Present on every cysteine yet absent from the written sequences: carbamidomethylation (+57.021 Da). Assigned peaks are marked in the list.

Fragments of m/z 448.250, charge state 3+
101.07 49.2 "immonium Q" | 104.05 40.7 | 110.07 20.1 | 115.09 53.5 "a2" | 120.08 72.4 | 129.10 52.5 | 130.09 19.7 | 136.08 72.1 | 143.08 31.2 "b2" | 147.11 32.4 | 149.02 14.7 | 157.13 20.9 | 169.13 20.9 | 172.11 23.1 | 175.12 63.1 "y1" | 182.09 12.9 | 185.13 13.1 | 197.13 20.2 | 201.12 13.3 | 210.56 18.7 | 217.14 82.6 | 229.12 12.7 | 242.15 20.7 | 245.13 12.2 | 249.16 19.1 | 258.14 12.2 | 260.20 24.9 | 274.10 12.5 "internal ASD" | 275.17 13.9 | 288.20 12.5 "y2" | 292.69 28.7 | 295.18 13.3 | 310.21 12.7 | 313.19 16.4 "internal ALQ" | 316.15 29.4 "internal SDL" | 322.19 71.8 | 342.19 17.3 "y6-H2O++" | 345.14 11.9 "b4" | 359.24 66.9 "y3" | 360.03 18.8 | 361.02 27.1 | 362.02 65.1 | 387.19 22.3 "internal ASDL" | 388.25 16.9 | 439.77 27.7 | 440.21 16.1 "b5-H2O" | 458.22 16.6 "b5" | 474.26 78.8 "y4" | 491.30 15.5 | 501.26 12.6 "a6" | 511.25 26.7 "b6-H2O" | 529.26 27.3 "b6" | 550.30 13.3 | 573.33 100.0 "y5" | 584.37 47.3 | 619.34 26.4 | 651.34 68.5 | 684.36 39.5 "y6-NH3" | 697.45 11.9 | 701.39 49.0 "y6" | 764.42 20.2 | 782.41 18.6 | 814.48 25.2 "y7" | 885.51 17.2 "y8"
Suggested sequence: AASDLALQVDALR [very high, 99%]
Modifications: none; Formula: C57H99N17O20; Monoisotopic mass: 1341.7252 Da; Backbone bonds with an ion: 10 of 12; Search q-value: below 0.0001; From protein: Major antigen-like (LOC116302485, A0A6P8ILG1); Residues: 1846-1858; Measured neutral mass: 1341.728 Da; Order taken from the database: S3-D4

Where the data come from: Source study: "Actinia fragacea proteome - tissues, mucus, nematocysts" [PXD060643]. Sample organism: Actinia fragacea. Peptides were generated by digestion with trypsin. The instrument in this experiment was Q Exactive HF.